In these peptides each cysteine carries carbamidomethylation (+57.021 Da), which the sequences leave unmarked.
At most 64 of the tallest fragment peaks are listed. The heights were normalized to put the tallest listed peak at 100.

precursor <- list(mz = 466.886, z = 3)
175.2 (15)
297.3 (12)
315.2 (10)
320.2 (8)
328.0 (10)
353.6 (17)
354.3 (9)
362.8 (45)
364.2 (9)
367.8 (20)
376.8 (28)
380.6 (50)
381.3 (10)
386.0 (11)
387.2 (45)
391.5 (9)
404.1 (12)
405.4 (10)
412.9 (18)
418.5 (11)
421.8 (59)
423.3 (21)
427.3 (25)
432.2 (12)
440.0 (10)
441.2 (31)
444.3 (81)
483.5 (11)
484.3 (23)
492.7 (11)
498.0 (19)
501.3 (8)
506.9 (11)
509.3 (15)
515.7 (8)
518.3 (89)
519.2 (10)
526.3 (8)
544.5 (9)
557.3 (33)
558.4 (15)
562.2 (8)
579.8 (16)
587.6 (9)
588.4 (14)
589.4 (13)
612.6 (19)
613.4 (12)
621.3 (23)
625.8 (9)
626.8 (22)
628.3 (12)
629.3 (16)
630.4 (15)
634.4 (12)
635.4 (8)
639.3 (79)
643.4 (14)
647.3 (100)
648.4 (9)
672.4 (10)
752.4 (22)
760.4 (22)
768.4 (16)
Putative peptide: IGHDSELENQEK (probable, 90%)
Molecular formula: C57H91N17O24
Monoisotopic mass: 1397.6423 Da
Explained intensity: 43%
Measured neutral mass: 1397.636 Da
Order taken from the database: G2-D4, S5-E6, N9-Q10
Annotated peaks: 518.3 y4 | 647.3 y5 | 760.4 y6 | 380.6 y6++ | 643.4 y11++ | 423.3 b4 | 639.3 b6 | 320.2 b6++ | 752.4 b7 | 376.8 b7++ | 441.2 b8++ | 562.2 b10++ | 626.8 b11++ | 387.2 y3-NH3 | 501.3 y4-NH3 | 629.3 y5-H2O | 519.2 y4 M+1 | 648.4 y5 M+1

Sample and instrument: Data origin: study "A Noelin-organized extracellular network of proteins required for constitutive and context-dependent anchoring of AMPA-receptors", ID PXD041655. Species listed for the study: Mus musculus and Rattus norvegicus. Experimental condition: method: Orbitrap Elite, nanoLC-MS/MS, CID top-10, positive; genotype: wild type; treatment: affinity purification with anti-GluA1-4 antibody mix. The peptides come from proteins digested with trypsin. Acquired with CID fragmentation. Fragment m/z values are accurate only to about 0.5.